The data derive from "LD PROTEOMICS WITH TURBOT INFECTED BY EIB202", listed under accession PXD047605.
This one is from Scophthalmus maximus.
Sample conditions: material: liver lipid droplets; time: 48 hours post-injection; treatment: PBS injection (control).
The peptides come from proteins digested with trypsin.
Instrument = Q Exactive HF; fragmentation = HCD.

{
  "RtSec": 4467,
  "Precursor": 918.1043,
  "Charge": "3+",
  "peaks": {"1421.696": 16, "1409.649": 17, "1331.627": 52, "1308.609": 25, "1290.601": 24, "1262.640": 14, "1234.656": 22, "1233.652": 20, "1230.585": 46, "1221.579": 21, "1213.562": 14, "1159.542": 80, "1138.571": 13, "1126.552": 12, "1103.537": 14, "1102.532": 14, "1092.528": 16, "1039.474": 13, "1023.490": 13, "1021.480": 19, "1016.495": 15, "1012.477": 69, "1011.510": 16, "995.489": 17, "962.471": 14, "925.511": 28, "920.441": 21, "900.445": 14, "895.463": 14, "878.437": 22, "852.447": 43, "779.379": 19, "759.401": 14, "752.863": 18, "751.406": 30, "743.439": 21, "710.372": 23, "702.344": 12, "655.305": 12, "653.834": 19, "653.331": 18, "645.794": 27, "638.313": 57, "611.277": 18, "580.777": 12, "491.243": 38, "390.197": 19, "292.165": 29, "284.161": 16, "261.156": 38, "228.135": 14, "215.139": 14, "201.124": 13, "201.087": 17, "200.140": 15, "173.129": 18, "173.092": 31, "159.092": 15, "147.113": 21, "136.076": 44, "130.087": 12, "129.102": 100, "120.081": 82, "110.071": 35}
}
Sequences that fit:
#1 YKPESDSITAESITAFC[Carbamidomethyl]TLFTE[Carbamidomethyl]GK, probability 35%
#2 something else, probability 65%
Precursor neutral mass: 2751.291 Da
Ions assigned: 147.113 y1 +K; 390.197 y3 +E[Carbamidomethyl]G; 491.243 y4 +T; 638.313 y5 +F; 751.406 y6 +L; 852.447 y7 +T; 1012.477 y8 +C[Carbamidomethyl]; 1159.542 y9 +F; 1230.585 y10 +A; 1331.627 y11 +T; 292.165 b2 +YK; 920.441 b8; 1021.480 b9 +T; 1092.528 b10 +A; 1221.579 b11 +E; 611.277 b11^2; 1308.609 b12 +S; 1421.696 b13 +I; 129.102 y1-H2O; 130.087 y1-NH3; 1213.562 y10-NH3; 1290.601 b12-H2O; 645.794 b12-H2O^2; 702.344 b13-H2O^2; 752.863 b14-H2O^2; 173.092 int. TA; 173.129 int. SI-CO; 201.087 int. AE; 201.124 int. SI; 215.139 int. IT; 120.081 Imm-F; 136.076 Imm-Y